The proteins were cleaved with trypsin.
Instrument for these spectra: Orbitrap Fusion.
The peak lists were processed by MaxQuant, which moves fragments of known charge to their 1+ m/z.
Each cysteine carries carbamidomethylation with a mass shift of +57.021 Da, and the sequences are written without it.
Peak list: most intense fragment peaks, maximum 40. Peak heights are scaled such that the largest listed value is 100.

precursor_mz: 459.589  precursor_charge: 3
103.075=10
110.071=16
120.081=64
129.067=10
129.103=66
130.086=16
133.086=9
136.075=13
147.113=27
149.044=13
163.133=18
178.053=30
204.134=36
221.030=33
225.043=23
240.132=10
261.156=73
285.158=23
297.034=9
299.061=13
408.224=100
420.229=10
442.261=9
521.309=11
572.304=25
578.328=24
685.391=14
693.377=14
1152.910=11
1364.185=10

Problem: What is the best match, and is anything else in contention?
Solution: {"KLQDSLNGLFGGK": 0.99}

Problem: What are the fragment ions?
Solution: 147.113 [y1], 204.134 [y2], 261.156 [y3], 408.224 [y4], 521.309 [y5], 578.328 [y6], 572.304 [b5], 685.391 [b6], 129.103 [y1-H2O], 130.086 [y1-NH3], 285.158 [int LNG], 120.081 [imm. F]

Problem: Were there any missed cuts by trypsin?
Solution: 1 missed, following K1.